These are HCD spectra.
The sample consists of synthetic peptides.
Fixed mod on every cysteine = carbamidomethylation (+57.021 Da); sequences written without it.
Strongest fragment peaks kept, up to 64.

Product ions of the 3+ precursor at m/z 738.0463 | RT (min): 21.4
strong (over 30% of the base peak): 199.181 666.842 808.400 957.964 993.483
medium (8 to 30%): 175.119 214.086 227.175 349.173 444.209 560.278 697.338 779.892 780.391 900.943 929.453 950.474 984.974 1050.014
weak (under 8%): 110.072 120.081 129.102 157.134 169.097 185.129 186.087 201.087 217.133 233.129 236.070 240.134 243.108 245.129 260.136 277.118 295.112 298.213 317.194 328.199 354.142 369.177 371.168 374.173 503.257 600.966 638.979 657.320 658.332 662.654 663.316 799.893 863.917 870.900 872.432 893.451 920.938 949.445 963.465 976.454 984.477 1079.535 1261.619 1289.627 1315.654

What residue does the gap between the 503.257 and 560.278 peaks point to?
The two peaks differ by 57.021; this matches glycine (G), residue mass 57.021.

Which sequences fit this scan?
LLAGGGQGPEPREGPVHGGEAAR
Confidence: almost certain
Runners-up: none close

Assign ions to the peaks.
993.483 is y21^2, 199.181 is a2, 666.842 is y13^2, 957.964 is y20^2, 808.400 is y16^2, 227.175 is b2, 560.278 is y6, 929.453 is y19^2, 780.391 is y15^2 M+1, 779.892 is y15^2, 175.119 is y1, 950.474 is y10, 349.173 is y7^2, 984.974 is y21-NH3^2, 697.338 is y7, 900.943 is y18^2, 317.194 is y3, 658.332 is y13-NH3^2, 949.445 is y20-NH3^2, 110.072 is H immonium, 984.477 is y21-H2O^2, 799.893 is y16-NH3^2, 662.654 is y21^3, 872.432 is y17^2, 243.108 is internal GGQ, 1315.654 is y13-NH3, 186.087 is internal GQ, 201.087 is internal EA, 638.979 is y20^3, 863.917 is y17-NH3^2, 157.134 is internal LA-CO, 920.938 is y19-NH3^2, 298.213 is b3, 503.257 is y5, 185.129 is internal LA